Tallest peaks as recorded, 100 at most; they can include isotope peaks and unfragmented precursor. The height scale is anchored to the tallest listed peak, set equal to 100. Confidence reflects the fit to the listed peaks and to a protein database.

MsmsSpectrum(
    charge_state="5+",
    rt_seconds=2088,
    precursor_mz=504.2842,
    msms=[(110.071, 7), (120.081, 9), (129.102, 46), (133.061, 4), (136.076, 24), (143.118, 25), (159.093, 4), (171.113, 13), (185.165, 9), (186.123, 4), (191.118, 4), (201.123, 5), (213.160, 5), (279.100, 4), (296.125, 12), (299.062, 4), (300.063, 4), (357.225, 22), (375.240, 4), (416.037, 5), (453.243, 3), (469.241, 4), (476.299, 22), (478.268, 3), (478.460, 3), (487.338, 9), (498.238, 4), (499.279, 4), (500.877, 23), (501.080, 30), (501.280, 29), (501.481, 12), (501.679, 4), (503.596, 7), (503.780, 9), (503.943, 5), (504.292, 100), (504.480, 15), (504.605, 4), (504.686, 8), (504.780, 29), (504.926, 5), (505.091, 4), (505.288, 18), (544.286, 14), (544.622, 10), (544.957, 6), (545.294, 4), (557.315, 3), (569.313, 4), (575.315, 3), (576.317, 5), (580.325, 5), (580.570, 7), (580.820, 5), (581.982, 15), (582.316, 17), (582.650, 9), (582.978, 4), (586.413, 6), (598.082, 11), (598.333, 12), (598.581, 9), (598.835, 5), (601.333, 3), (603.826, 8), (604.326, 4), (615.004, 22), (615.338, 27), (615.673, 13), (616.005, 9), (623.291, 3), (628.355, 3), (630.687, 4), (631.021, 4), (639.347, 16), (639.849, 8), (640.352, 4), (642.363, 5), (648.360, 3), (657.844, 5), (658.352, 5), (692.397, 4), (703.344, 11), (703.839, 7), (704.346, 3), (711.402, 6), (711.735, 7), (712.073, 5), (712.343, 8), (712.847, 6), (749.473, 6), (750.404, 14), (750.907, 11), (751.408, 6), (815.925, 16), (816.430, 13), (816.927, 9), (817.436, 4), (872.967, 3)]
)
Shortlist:
#1 KAWGGKKENLKAAQEEYVKRAL	0.99
Modified residues: none
Mass error: -0.7 ppm
Protein: Fructose-bisphosphate aldolase A (ALDOA, P04075)
Measured neutral mass: 2516.385 Da
Order taken from the database: K1-W3, G5-K6, K7-K11, A13-E16, K19-L22
Interpreted peaks:
m/z 136.076: imm(Y)
m/z 159.093: imm(W)
m/z 375.240: y6++
m/z 487.338: y4+
m/z 500.877: p-NH3^5
m/z 501.080: p-NH3^5 isotope
m/z 501.280: p-NH3^5 2nd isotope
m/z 501.481: p-NH3^5 3rd isotope
m/z 586.413: y5+
m/z 603.826: y10++
m/z 604.326: y10++ isotope
m/z 628.355: b6+
m/z 630.687: y16+++
m/z 631.021: y16+++ isotope
m/z 639.347: y11++
m/z 639.849: y11++ isotope
m/z 640.352: y11++ 2nd isotope
m/z 692.397: y18+++
m/z 711.402: y19+++
m/z 711.735: y19+++ isotope
m/z 712.073: y19+++ 2nd isotope
m/z 749.473: y6+
m/z 872.967: y15-NH3++

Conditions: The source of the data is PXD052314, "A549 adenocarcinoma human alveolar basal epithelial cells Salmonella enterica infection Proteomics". Species in the dataset: Escherichia coli and Homo sapiens. The sample: strain: A549; material: cells. These peptides were analyzed without prior protease digestion. How were the spectra acquired? On Orbitrap Exploris 480, using HCD.